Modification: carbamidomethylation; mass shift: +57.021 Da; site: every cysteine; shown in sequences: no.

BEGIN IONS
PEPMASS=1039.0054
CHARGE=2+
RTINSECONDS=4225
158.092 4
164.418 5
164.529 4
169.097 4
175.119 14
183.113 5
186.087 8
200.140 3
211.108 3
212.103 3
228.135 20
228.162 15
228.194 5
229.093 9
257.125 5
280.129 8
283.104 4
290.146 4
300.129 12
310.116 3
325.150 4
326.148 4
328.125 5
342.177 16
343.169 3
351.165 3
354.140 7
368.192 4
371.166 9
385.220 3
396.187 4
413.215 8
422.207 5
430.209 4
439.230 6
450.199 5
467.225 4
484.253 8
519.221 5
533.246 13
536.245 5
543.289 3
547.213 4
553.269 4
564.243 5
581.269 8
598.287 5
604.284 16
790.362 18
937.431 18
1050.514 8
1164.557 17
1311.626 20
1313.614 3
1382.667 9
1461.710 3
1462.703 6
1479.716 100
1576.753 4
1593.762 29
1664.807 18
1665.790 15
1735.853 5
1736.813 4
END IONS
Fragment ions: [(175.119, "y1 +R"), (290.146, "y2 +D"), (533.246, "y4 +GW"), (604.284, "y5 +A"), (790.362, "y6 +W"), (937.431, "y7 +F"), (1050.514, "y8 +L"), (1164.557, "y9 +N"), (1311.626, "y10 +F"), (1382.667, "y11 +A"), (1479.716, "y12 +P"), (1593.762, "y13 +N"), (1664.807, "y14 +A"), (1735.853, "y15 +A"), (228.135, "b2 +LN"), (342.177, "b3 +N"), (413.215, "b4 +A"), (484.253, "b5 +A"), (598.287, "b6 +N"), (158.092, "y1-NH3"), (1461.710, "y12-H2O"), (1462.703, "y12-NH3"), (211.108, "b2-NH3"), (325.150, "b3-NH3"), (396.187, "b4-NH3"), (467.225, "b5-NH3"), (581.269, "b6-NH3"), (200.140, "a2"), (385.220, "a4"), (169.097, "internal-PA"), (186.087, "internal-NA"), (212.103, "internal-NP"), (229.093, "internal-NN"), (257.125, "internal-NAA"), (300.129, "internal-NNA"), (371.166, "internal-NNAA"), (430.209, "internal-NPAF"), (543.289, "internal-PAFNL")]
Candidate sequences: {"LNNAANPAFNLFWAGWDR": "99%"}
PTMs: none
Theoretical neutral mass: 2075.9966 Da
Share of listed intensity explained: 76%
Bond coverage: 15 of 17
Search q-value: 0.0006
Source protein: Protease 1 (P15636)
Peptide ends: one end was not made by the enzyme

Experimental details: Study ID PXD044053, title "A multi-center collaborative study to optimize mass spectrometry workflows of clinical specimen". The sample originates from Homo sapiens. Digested with trypsin. Which fragmentation method? HCD.